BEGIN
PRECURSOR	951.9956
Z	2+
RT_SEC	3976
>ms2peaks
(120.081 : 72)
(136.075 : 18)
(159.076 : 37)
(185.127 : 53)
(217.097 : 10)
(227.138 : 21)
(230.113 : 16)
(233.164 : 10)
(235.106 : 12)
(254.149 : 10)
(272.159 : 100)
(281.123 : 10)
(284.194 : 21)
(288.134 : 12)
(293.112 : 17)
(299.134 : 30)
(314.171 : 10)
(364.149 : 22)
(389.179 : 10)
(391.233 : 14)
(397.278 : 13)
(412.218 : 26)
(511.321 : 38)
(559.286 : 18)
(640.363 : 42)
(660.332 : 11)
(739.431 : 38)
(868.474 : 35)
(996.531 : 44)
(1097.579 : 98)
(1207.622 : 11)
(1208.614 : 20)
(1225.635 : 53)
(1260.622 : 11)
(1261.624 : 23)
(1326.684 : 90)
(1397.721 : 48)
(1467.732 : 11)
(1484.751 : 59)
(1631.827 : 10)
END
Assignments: 185.127 -> y1 +R(+10) | 284.194 -> y2 +V | 397.278 -> y3 +L | 511.321 -> y4 +N | 640.363 -> y5 +E | 739.431 -> y6 +V | 868.474 -> y7 +E | 996.531 -> y8 +Q | 1097.579 -> y9 +T | 1225.635 -> y10 +Q | 1326.684 -> y11 +T | 1397.721 -> y12 +A | 1484.751 -> y13 +S | 1631.827 -> y14 +F | 159.076 -> b2 +TG | 272.159 -> b3 +L | 1207.622 -> y10-H2O | 1208.614 -> y10-NH3 | 1467.732 -> y13-NH3 | 254.149 -> b3-H2O | 559.286 -> b6-H2O | 660.332 -> b7-H2O | 217.097 -> int. FS-H2O | 230.113 -> int. TQ | 235.106 -> int. FS | 120.081 -> Imm-F
Best candidate: TGLFSATQTQEVENLVR(+10)
ID confidence: very strong
Mods: a heavy SILAC label on R17; Chemical formula: C75[13C]6H133N19[15N]4O29; Theoretical neutral mass: 1901.9722 Da; Explained intensity: 80%; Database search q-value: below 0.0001; Protein's organism: Homo sapiens; Precursor neutral mass: 1901.977 Da; Order not fixed by the main ion series: T1-G2

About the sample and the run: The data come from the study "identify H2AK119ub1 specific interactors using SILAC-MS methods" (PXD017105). The origin of the sample is Homo sapiens. Sample conditions: strain: HEK293T; material: nuclear extract pull-down; extract: mononucleosome pull-down, in-gel digest; bait: H2AK119ub1 mononucleosome and unmodified H2A mononucleosome mixed. Cleavage enzyme: trypsin. Spectra were recorded on Q Exactive using HCD fragmentation.